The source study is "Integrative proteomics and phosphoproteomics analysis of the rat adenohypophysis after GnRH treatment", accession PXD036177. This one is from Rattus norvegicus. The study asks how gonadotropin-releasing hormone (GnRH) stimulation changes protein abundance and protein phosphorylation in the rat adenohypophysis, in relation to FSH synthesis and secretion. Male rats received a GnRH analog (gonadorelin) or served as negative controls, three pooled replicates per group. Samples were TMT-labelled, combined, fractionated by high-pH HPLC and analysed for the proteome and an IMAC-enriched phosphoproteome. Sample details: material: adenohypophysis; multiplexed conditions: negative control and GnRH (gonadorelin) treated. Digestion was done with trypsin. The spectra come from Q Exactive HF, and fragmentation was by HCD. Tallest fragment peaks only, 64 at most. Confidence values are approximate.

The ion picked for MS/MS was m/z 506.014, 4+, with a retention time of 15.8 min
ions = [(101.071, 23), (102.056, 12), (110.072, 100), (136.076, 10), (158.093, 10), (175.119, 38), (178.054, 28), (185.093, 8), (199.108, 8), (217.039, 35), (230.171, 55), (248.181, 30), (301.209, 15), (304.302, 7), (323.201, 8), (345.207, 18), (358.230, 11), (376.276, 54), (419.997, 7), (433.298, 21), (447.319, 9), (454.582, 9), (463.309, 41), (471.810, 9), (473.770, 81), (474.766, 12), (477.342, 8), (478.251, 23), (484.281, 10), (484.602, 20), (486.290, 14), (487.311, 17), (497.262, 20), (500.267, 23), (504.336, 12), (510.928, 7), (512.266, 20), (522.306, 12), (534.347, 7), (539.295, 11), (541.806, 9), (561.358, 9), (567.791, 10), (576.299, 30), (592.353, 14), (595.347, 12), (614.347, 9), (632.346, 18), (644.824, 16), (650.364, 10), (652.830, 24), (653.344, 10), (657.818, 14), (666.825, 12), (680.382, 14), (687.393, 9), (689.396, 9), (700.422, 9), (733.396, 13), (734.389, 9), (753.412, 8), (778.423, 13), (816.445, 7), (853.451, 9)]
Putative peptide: no reliable match